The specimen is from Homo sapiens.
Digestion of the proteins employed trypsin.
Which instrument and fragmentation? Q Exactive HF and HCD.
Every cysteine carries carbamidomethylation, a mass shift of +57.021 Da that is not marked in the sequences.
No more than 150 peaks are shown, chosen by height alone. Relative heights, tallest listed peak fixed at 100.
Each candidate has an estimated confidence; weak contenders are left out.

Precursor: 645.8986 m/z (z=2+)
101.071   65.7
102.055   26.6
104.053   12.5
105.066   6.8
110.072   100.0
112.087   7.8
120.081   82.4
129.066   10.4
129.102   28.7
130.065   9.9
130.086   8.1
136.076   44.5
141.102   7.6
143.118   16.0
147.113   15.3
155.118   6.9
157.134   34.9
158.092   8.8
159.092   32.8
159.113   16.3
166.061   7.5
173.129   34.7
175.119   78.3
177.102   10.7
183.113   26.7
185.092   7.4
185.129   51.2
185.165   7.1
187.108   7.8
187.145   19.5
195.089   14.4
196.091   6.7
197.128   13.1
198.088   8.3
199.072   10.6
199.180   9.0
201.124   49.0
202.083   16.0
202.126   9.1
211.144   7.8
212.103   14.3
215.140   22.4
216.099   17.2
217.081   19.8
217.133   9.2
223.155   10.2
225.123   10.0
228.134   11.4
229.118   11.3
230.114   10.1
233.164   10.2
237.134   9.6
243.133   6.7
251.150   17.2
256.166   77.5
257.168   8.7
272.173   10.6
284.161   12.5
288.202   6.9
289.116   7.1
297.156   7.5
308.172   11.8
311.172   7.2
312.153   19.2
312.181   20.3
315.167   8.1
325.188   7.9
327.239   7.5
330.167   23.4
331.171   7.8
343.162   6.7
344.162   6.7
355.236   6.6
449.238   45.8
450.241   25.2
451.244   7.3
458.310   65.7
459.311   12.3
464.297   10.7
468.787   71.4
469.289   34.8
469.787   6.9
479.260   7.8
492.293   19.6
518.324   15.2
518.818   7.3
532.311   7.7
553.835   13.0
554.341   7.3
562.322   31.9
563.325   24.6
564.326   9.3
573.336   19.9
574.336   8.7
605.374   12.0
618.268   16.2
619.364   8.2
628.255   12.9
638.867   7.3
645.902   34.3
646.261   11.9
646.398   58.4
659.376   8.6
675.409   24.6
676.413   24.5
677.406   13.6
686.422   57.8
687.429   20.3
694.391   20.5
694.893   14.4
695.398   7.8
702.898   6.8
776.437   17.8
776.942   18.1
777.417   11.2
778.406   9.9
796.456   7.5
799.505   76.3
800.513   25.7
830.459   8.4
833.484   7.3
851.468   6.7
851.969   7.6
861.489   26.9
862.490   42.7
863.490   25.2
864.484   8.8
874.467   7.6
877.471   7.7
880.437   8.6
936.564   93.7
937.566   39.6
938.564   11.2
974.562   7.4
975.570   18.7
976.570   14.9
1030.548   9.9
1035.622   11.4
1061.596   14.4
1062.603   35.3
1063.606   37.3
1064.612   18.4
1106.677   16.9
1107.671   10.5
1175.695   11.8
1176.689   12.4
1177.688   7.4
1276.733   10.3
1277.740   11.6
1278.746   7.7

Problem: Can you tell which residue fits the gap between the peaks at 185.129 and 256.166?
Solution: The observed gap, 71.037, agrees with the residue mass of alanine (A), 71.037.

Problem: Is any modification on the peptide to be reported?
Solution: No, none.

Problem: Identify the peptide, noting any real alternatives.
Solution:
1) ALAVHLLDLGLR 99%

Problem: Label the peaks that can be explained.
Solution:
y1 175.119
y2 288.202
y4 458.310
y5 573.336
y6 686.422
y7 799.505
y8 936.564
y8^2 468.787
y9 1035.622
y9^2 518.324
y10 1106.677
y10^2 553.835
b2 185.129
b3 256.166
b4 355.236
b5 492.293
b6 605.374
b8 833.484
y1-17 158.092
a2 157.134
a4 327.239
a5 464.297
parent^2 645.902
internal-AVH 308.172
internal-HLLD 479.260
Imm-H 110.072
Imm-R-17 112.087
b3 M+1 257.168
y4 M+1 459.311
y8^2 M+1 469.289
y8^2 M+2 469.787
y10^2 M+1 554.341
y5 M+1 574.336
y6 M+1 687.429
y7 M+1 800.513
y8 M+1 937.566
y8 M+2 938.564
y10 M+1 1107.671

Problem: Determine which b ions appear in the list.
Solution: b2, b3, b4, b5, b6 and b8.

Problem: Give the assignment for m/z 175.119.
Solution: m/z 175.119 is due to y1, that is, the last residue (R), charge 1+.